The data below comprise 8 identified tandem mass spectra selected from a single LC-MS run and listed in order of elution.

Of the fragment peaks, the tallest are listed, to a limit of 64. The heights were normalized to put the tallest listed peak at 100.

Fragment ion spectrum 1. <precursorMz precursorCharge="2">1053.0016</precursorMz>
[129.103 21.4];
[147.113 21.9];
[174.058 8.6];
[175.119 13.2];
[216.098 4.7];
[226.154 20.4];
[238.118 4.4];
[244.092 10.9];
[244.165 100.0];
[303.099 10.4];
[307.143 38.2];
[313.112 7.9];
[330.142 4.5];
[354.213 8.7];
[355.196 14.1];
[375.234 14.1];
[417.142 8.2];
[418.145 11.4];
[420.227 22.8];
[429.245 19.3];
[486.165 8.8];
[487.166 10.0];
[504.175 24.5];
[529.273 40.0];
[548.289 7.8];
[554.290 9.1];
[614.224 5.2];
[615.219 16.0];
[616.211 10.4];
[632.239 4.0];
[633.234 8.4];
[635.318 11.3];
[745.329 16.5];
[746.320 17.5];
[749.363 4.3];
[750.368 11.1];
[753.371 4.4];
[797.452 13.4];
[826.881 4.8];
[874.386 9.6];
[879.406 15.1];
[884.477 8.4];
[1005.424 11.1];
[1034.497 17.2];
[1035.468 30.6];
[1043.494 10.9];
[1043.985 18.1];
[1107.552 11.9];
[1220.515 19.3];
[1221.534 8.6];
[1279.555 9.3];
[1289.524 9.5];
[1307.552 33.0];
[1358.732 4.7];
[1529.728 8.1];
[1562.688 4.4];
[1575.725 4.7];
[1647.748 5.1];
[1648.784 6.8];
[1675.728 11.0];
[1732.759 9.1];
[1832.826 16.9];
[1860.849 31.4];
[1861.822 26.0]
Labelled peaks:
- 147.113: y1
- 244.165: y2
- 429.245: y4
- 797.452: y8
- 884.477: y9
- 1575.725: y15
- 529.273: b5
- 874.386: b8
- 1005.424: b9
- 1220.515: b11
- 1307.552: b12
- 1562.688: b15
- 1675.728: b16
- 1732.759: b17
- 1860.849: b18
- 129.103: y1-H2O
- 226.154: y2-H2O
- 354.213: y3-H2O
- 355.196: y3-NH3
- 1289.524: b12-H2O
- 1279.555: a12
- 1043.494: precursor-H2O^2
- 1043.985: precursor-NH3^2
- 216.098: internal-SQ
- 554.290: internal-PTGLGQ
Rank 1: RLSGDSEEMSQSPTGLGQPK picked at isotope +1
Confidence in the match: 0.99
Formula: C85H142N26O34S
Bonds covered: 10 of 19
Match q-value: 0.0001
Precursor neutral mass: 2103.989 Da (M+1 peak)
Order taken from the database: R1-D5, S6-E8, S10-Q11, P13-G15

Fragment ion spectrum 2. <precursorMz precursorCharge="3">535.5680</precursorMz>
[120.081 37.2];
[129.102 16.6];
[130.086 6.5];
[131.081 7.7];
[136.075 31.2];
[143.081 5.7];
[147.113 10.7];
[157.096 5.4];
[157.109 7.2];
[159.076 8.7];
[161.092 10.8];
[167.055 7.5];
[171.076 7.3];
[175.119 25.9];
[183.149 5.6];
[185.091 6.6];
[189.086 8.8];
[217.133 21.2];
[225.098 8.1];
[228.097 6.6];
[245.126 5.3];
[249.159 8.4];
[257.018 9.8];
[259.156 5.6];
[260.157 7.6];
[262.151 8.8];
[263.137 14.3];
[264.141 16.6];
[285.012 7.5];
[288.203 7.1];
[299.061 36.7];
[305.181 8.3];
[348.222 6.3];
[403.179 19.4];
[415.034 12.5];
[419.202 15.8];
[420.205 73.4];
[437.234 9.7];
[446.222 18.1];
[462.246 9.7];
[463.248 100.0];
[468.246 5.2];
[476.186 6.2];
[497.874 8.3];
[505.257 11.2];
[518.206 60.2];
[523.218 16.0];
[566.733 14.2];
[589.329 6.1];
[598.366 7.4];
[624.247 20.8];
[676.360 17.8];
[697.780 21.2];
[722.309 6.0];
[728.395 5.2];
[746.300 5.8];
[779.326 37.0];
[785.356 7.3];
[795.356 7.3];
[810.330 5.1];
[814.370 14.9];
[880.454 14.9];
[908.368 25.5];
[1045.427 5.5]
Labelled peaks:
- 175.119: y1
- 505.257: y5
- 722.309: y7
- 779.326: y8
- 908.368: y9
- 1045.427: y10
- 523.218: y10^2
- 566.733: y11^2
- 624.247: y12^2
- 697.780: y13^2
- 746.300: y14^2
- 497.874: y14^3
- 157.109: y1-H2O
- 183.149: a2
- 120.081: F immonium
Rank 1: IPFN[+0.9840]SHEGGC[+57.0215]GAAMR
Confidence in the match: 0.99
Formula: C66H101N21O22S2
Bonds covered: 10 of 14
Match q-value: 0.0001
Precursor neutral mass: 1603.682 Da
Order taken from the database: G9-C10, G11-M14

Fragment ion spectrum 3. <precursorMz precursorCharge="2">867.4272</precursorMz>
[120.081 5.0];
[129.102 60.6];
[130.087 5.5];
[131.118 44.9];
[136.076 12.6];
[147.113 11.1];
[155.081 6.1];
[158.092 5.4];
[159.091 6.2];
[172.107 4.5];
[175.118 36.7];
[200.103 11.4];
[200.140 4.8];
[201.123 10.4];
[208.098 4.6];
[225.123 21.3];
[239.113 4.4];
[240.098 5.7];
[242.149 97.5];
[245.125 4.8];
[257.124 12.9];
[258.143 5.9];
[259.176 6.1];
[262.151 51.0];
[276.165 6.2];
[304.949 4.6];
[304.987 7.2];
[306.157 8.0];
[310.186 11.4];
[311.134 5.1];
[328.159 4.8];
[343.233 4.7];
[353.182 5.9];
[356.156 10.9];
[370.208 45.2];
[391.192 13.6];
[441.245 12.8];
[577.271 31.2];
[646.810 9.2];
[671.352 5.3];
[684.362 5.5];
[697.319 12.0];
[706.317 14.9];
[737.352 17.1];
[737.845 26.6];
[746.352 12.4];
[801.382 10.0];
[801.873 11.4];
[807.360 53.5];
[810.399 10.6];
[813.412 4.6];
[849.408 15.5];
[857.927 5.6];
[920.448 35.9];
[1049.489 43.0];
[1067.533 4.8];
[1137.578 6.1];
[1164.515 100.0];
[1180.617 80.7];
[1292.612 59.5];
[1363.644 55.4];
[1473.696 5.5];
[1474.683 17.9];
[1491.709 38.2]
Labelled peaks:
- 175.118: y1
- 262.151: y2
- 391.192: y3
- 577.271: y4
- 706.317: y5
- 807.360: y6
- 920.448: y7
- 1049.489: y8
- 1164.515: y9
- 1292.612: y10
- 646.810: y10^2
- 1363.644: y11
- 1491.709: y12
- 746.352: y12^2
- 242.149: b2
- 370.208: b3
- 441.245: b4
- 684.362: b6
- 813.412: b7
- 158.092: y1-NH3
- 245.125: y2-NH3
- 1473.696: y12-H2O
- 1474.683: y12-NH3
- 737.352: y12-H2O^2
- 737.845: y12-NH3^2
- 801.382: y13-H2O^2
- 801.873: y13-NH3^2
- 225.123: b2-NH3
- 353.182: b3-NH3
- 857.927: precursor-H2O^2
- 172.107: internal-QA-CO
- 200.103: internal-QA
- 200.140: internal-AK
- 257.124: internal-QQ
- 328.159: internal-QQA
- 159.091: W immonium
Rank 1: LQQAKDEITEWESR picked at isotope +1
Confidence in the match: 0.99
Formula: C74H117N21O27
Bonds covered: 12 of 13
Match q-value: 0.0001
Precursor neutral mass: 1732.840 Da (M+1 peak)
Order taken from the database: L1-Q2

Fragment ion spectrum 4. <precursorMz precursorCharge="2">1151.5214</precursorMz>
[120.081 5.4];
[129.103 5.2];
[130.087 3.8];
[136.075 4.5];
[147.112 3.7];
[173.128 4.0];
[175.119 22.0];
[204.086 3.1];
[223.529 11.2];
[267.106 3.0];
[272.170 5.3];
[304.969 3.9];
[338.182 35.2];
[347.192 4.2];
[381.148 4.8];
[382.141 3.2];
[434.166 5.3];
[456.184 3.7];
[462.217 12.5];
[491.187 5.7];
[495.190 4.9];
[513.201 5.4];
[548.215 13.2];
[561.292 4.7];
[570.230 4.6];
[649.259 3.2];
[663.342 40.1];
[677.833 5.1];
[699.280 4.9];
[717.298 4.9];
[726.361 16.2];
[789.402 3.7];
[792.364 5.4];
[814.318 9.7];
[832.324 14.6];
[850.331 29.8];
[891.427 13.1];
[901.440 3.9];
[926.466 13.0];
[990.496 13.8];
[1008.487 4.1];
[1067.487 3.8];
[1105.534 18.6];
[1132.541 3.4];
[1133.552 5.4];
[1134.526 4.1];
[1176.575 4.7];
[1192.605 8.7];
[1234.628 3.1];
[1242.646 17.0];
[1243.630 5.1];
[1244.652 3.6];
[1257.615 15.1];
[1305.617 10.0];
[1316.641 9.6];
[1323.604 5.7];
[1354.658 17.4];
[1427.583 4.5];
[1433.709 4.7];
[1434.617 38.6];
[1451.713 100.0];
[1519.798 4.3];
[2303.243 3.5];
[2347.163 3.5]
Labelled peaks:
- 147.112: y1
- 347.192: y3
- 462.217: y4
- 561.292: y5
- 789.402: y7
- 926.466: y8
- 1257.615: y11
- 1354.658: y12
- 677.833: y12^2
- 1451.713: y13
- 726.361: y13^2
- 850.331: b11
- 129.103: y1-H2O
- 130.087: y1-NH3
- 1433.709: y13-H2O
- 456.184: b7-H2O
- 513.201: b8-H2O
- 570.230: b9-H2O
- 717.298: b10-H2O
- 832.324: b11-H2O
- 267.106: internal-HE
- 120.081: F immonium
- 136.075: Y immonium
Rank 1: GGSTGGGGGFDPPPAYHEVVDAEK picked at isotope +1
Confidence in the match: 0.90
Formula: C100H145N27O36
Bonds covered: 9 of 23
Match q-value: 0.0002
Precursor neutral mass: 2301.028 Da (M+1 peak)
Order taken from the database: G1-D11, P14-Y16, E18-V19, A22-E23

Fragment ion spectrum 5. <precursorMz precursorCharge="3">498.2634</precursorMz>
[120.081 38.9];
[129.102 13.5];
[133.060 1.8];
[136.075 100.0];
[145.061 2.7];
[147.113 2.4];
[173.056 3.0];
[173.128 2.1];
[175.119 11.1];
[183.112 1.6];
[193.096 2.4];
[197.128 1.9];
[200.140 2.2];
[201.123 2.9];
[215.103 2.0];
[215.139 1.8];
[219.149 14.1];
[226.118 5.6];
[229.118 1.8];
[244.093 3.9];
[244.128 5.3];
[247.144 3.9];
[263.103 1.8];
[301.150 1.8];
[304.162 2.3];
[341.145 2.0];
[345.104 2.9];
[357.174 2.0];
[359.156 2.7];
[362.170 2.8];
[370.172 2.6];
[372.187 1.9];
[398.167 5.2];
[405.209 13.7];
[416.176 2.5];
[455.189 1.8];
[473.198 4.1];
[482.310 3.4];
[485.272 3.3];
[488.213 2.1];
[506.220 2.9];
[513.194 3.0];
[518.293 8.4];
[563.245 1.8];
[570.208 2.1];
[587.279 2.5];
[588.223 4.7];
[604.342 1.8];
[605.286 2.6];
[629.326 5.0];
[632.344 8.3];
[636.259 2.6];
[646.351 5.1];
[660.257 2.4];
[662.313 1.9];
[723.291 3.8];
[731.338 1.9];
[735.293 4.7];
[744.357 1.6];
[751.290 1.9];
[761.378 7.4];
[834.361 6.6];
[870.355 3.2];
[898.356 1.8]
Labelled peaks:
- 175.119: y1
- 304.162: y2
- 405.209: y3
- 518.293: y4
- 646.351: y5
- 761.378: y6
- 372.187: b3
- 485.272: b4
- 632.344: b5
- 629.326: y5-NH3
- 744.357: y6-NH3
- 120.081: b2-H2O^2
- 604.342: a5
- 357.174: internal-QDL
- 362.170: internal-FVD
Rank 1: KQDLFVDQLTER picked at isotope +1
Confidence in the match: 0.98
Formula: C65H106N18O22
Bonds covered: 9 of 11
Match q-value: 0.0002
Precursor neutral mass: 1491.768 Da (M+1 peak)
Order taken from the database: K1-D3

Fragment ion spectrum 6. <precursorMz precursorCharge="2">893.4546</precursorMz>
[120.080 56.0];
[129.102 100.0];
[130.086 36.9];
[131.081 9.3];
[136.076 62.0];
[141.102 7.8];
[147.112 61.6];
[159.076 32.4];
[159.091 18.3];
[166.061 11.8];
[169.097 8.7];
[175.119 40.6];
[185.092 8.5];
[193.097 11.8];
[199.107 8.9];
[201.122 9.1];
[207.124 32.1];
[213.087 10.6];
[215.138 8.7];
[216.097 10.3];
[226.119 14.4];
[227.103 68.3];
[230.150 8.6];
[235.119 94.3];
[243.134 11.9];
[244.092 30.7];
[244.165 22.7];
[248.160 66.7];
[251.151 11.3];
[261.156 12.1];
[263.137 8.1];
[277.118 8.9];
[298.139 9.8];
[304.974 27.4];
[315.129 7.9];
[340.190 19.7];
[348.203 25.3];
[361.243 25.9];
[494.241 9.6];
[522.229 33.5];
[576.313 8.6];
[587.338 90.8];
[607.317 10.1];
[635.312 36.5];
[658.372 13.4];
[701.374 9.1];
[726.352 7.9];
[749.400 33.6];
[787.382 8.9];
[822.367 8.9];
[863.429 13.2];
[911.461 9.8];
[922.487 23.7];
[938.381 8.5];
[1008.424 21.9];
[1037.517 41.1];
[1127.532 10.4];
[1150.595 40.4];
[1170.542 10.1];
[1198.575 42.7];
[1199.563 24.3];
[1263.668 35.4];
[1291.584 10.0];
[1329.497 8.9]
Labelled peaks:
- 147.112: y1
- 248.160: y2
- 361.243: y3
- 587.338: y5
- 658.372: y6
- 922.487: y8
- 1037.517: y9
- 1150.595: y10
- 1263.668: y11
- 749.400: y13^2
- 159.076: b2
- 522.229: b5
- 635.312: b6
- 863.429: b8
- 1127.532: b10
- 1198.575: b11
- 129.102: y1-H2O
- 130.086: y1-NH3
- 230.150: y2-H2O
- 131.081: a2
- 607.317: a6
- 141.102: internal-AP-CO
- 169.097: internal-AP
- 199.107: internal-EP-CO
- 207.124: internal-PH-CO
- 215.138: internal-IT
- 227.103: internal-EP
- 235.119: internal-PH
- 243.134: internal-EI
- 251.151: internal-HL
- 298.139: internal-AEP
- 348.203: internal-PHL
- 576.313: internal-PHLLD
- 136.076: Y immonium
Rank 1: SAEPHLLDTYAPEITK picked at isotope +1
Confidence in the match: 0.99
Formula: C80H125N19O27
Bonds covered: 11 of 15
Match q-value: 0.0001
Precursor neutral mass: 1784.895 Da (M+1 peak)
Order taken from the database: S1-A2, P4-H5, T9-Y10, P12-E13

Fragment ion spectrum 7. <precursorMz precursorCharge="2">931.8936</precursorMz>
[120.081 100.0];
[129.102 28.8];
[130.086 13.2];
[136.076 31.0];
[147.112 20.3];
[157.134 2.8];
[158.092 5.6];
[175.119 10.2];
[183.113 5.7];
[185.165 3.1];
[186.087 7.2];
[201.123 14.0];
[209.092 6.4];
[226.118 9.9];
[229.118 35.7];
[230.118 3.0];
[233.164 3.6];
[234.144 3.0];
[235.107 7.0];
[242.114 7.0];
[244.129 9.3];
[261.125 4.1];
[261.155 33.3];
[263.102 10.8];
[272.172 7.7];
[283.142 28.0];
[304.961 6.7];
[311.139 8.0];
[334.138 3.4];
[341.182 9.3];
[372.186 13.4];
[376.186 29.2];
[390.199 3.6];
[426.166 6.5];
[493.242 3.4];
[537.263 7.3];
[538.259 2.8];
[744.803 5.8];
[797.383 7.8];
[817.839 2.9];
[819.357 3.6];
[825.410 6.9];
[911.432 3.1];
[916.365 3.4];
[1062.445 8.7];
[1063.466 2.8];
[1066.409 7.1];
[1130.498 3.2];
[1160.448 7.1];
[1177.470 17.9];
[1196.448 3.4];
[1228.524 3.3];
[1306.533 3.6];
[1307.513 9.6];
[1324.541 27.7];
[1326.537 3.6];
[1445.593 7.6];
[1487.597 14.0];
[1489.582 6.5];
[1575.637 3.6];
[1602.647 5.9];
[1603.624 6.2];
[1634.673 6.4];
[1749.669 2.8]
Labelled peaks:
- 147.112: y1
- 261.155: y2
- 390.199: y3
- 537.263: y4
- 797.383: y6
- 911.432: y7
- 1062.445: y8
- 1177.470: y9
- 1324.541: y10
- 1487.597: y11
- 1634.673: y12
- 817.839: y12^2
- 229.118: b2
- 376.186: b3
- 1066.409: b8
- 1326.537: b10
- 1602.647: b12
- 129.102: y1-H2O
- 130.086: y1-NH3
- 244.129: y2-NH3
- 372.186: y3-H2O
- 1160.448: y9-NH3
- 1306.533: y10-H2O
- 1307.513: y10-NH3
- 201.123: a2
- 235.107: internal-DF-CO
- 261.125: internal-PY
- 263.102: internal-DF
- 283.142: internal-FY-CO
- 311.139: internal-FY
- 426.166: internal-DFY
- 120.081: F immonium
- 136.076: Y immonium
Rank 1: IDFYFDENPYFENK, carrying a sodium ion in place of a proton (+21.982 Da) at an undetermined site
Confidence in the match: 0.90
Precursor neutral mass: 1861.773 Da

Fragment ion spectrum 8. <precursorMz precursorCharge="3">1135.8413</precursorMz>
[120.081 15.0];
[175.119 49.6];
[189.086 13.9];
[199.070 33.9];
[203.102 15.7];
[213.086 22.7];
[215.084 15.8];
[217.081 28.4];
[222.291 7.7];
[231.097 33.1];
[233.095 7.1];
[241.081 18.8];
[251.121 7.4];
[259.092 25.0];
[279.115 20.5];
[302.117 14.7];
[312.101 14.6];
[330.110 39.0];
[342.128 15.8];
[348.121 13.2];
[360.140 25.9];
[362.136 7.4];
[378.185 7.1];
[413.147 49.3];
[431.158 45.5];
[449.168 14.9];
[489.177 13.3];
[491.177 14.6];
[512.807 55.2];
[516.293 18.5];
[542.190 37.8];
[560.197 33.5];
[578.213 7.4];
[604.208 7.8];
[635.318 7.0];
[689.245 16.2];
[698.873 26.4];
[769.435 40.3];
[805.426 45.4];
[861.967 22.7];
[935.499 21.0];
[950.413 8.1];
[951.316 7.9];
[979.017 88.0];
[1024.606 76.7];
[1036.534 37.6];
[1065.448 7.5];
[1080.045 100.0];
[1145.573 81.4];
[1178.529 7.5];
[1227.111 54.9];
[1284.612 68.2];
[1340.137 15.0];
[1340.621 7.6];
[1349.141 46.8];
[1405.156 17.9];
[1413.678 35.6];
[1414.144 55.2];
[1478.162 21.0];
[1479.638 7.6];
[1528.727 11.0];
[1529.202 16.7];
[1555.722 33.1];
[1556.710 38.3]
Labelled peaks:
- 175.119: y1
- 516.293: y4
- 769.435: y7
- 1024.606: y9
- 512.807: y9^2
- 698.873: y12^2
- 805.426: y14^2
- 861.967: y15^2
- 935.499: y16^2
- 979.017: y17^2
- 1036.534: y18^2
- 1080.045: y19^2
- 1145.573: y20^2
- 1227.111: y21^2
- 1284.612: y22^2
- 1349.141: y23^2
- 1413.678: y24^2
- 1478.162: y25^2
- 217.081: b2
- 348.121: b3
- 449.168: b4
- 578.213: b5
- 951.316: b8
- 1340.137: y23-H2O^2
- 1340.621: y23-NH3^2
- 1405.156: y24-NH3^2
- 199.070: b2-H2O
- 330.110: b3-H2O
- 431.158: b4-H2O
- 560.197: b5-H2O
- 689.245: b6-H2O
- 189.086: a2
- 203.102: internal-TE-CO
- 213.086: internal-TE-H2O
- 215.084: internal-MT-H2O
- 231.097: internal-TE
- 233.095: internal-MT
- 241.081: internal-EE-H2O
- 259.092: internal-EE
- 342.128: internal-TEE-H2O
- 360.140: internal-TEE
- 362.136: internal-MTE
- 491.177: internal-MTEE
- 120.081: F immonium
Rank 1: ESMTEEEDYMSDSFINVQEDVRPGVPMLR picked at isotope +2
Confidence in the match: 0.99
Formula: C143H223N37O53S3
Bonds covered: 19 of 28
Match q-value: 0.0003
Precursor neutral mass: 3404.502 Da (M+2 peak)
Order taken from the database: E1-S2, N16-V17, Q18-D20, V21-R22, P23-V25, P26-L28

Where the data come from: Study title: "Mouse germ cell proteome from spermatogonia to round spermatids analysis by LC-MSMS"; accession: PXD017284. Source species: Mus musculus. Conditions of this sample: material: male germ cells; time: round spermatids; fraction: fraction 1. Digestion enzyme: trypsin. Which instrument and fragmentation? Q Exactive HF and HCD.